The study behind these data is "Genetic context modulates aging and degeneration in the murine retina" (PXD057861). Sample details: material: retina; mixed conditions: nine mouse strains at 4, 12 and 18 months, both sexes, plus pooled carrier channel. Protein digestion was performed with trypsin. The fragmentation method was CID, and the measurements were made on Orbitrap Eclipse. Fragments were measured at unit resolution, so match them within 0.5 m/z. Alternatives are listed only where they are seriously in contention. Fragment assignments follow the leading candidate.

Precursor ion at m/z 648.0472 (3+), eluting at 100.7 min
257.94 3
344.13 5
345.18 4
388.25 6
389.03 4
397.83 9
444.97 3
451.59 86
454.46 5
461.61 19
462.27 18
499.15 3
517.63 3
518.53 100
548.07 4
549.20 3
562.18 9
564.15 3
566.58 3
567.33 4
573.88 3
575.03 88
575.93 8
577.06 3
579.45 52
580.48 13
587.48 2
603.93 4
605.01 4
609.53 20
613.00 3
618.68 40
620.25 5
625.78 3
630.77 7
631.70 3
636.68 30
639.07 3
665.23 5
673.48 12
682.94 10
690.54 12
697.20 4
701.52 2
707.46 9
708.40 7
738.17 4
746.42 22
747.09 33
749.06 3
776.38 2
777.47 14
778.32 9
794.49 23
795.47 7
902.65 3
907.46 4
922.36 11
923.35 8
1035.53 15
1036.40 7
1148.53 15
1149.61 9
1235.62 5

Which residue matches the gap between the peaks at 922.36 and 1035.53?
Difference 113.17, in line with leucine or isoleucine (L/I) (residue mass 113.08).

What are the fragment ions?
y1 +K(tmtpro) (451.59), y2 +Q (579.45), y3 +Q (707.46), y4 +S (794.49), y4++ (397.83), y5 +L (907.46), y5++ (454.46), b6 (922.36), b6++ (461.61), b7 +L (1035.53), b7++ (518.53), b8 +L (1148.53), b8++ (575.03), b9 +S (1235.62), b9++ (618.68), y3-NH3 (690.54), y4-NH3 (777.47), b9-H2O++ (609.53), b10-H2O++ (673.48), b11++ or y11++ (746.42), y2 iso1 (580.48), y4-NH3 iso1 (778.32), y4 iso1 (795.47), b6 iso1 (923.35), b7 iso1 (1036.40)

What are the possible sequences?
(tmtpro)-FGGVQELLSQQK(tmtpro), probability 99%